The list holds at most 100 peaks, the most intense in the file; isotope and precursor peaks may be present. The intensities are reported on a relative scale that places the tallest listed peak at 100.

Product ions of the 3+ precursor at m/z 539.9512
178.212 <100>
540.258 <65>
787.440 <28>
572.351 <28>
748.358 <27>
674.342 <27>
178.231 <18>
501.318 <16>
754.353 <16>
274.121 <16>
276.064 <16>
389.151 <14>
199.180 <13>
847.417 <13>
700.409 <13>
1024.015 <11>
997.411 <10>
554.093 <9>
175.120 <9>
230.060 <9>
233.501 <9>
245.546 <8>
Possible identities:
1. C[Carbamidomethyl]DLLSK[GG]SQALNVR | 0.99
Precursor mass error: +0.8 ppm
Protein: AP-4 complex subunit mu-1 (AP4M1, O00189)
Position in protein: 319-331
Organism: Homo sapiens
Observed mass: 1616.832 Da
Stretches of unproven order: C1-D2, L4-K6, L10-V12
Peak labels: {"175.120": "y1 +R", "501.318": "y4 +LNV", "572.351": "y5 +A", "700.409": "y6 +Q", "787.440": "y7 +S", "276.064": "b2 +C[Carbamidomethyl]D", "389.151": "b3 +L"}

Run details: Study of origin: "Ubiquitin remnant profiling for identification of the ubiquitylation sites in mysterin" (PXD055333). The sample was sourced from Homo sapiens. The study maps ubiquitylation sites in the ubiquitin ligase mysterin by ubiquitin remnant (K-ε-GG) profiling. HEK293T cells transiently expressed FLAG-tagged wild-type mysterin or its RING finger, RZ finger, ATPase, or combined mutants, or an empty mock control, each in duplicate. Protease for the digest: trypsin. The fragmentation method was HCD, and the measurements were made on Orbitrap Fusion Lumos.